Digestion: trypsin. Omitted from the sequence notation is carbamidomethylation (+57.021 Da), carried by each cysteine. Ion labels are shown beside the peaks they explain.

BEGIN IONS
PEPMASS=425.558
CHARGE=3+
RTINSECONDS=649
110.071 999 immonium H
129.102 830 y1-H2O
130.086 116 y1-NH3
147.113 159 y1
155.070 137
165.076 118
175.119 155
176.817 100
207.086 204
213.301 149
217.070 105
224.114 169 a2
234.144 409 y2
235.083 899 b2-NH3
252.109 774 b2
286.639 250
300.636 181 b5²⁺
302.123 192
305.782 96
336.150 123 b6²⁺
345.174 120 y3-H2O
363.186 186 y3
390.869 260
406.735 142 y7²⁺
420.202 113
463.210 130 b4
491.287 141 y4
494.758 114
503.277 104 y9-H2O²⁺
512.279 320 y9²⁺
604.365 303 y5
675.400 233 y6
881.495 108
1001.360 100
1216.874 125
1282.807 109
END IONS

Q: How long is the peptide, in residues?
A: The peptide has 11 residues.

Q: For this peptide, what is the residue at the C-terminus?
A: Lysine (K).

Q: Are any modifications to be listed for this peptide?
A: Negative.

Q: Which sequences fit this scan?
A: NHPNHALKESK
Estimated probability: 99%

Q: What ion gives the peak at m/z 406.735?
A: The ion observed at m/z 406.735 is y7²⁺. It represents the last 7 residues (HALKESK), charge 2+.